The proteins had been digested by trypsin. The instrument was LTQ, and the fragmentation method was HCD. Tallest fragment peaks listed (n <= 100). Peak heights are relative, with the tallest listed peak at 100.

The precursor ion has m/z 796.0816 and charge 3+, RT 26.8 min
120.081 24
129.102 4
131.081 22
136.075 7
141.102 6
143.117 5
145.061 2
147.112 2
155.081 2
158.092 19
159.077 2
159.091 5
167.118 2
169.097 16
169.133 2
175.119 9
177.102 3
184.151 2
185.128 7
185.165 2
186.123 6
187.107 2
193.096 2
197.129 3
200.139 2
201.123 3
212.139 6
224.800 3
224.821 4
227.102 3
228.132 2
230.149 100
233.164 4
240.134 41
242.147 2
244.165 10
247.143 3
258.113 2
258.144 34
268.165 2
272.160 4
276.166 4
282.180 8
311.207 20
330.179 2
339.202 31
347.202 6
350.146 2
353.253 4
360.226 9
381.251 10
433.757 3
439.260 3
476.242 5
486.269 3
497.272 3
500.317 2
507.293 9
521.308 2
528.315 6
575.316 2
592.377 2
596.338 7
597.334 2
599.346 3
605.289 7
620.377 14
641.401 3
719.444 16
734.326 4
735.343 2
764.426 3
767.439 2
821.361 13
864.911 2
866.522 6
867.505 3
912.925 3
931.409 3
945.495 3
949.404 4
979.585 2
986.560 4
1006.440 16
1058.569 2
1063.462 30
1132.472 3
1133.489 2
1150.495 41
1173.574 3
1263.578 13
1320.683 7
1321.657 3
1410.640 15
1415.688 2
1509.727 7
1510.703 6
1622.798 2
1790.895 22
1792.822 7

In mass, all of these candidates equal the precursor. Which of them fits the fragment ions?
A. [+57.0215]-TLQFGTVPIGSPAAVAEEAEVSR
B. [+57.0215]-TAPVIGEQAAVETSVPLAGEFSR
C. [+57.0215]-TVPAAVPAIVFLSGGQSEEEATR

The answer is C. Number of matched b and y ions: 3 for A, 4 for B and 21 for C.

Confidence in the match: highly likely
Fragment annotation: 175.12 is y1, 276.17 is y2, 347.20 is y3, 476.24 is y4, 605.29 is y5, 734.33 is y6, 821.36 is y7, 1006.44 is y9, 1063.46 is y10, 1150.50 is y11, 1263.58 is y12, 1410.64 is y13, 1509.73 is y14, 1622.80 is y15, 1790.90 is y17, 945.50 is y18^2+, 159.08 is b1, 258.14 is b2, 497.27 is b5, 596.34 is b6, 764.43 is b8, 158.09 is y1-NH3, 330.18 is y3-NH3, 931.41 is y8-H2O, 1132.47 is y11-H2O, 240.13 is b2-H2O, 131.08 is a1, 230.15 is a2, 141.10 is int PA-CO, 145.06 is int SG, 169.10 is int PA, 169.13 is int VP-CO, 185.13 is int AI, 197.13 is int VP, 201.12 is int LS, 242.15 is int AAV, 247.14 is int VF, 268.17 is int VPA, 282.18 is int PAI, 339.20 is int VPAA, 360.23 is int IVF, 381.25 is int VPAI, 507.29 is int PAAVPA, 528.32 is int PAIVF, 641.40 is int PAIVFL, 120.08 is imm F